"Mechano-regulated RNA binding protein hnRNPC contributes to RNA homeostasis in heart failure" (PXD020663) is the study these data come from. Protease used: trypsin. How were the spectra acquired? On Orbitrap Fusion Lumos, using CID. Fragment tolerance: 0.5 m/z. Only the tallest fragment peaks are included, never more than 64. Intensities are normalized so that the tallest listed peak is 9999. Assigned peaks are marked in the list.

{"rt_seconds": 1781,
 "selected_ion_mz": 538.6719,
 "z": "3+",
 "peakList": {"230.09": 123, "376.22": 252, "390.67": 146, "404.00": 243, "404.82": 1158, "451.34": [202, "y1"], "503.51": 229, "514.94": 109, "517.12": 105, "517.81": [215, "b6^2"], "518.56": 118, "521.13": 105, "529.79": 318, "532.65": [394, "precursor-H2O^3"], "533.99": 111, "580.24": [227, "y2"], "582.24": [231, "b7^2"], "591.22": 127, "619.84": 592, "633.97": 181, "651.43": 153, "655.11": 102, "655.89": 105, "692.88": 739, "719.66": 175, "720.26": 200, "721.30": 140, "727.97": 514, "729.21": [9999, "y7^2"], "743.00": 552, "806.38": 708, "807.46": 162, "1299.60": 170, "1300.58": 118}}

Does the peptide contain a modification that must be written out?
Yes. To report: a TMTpro tag on K3 and a TMTpro tag on K8.

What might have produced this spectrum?
RFK(tmtpro)ANLEK(tmtpro) (confidence 0.95)

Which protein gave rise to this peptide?
Myosin-10 (MYH10, P35580), residues 1217 to 1224.

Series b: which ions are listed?
b6 and b7.

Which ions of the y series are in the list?
y1, y2 and y7.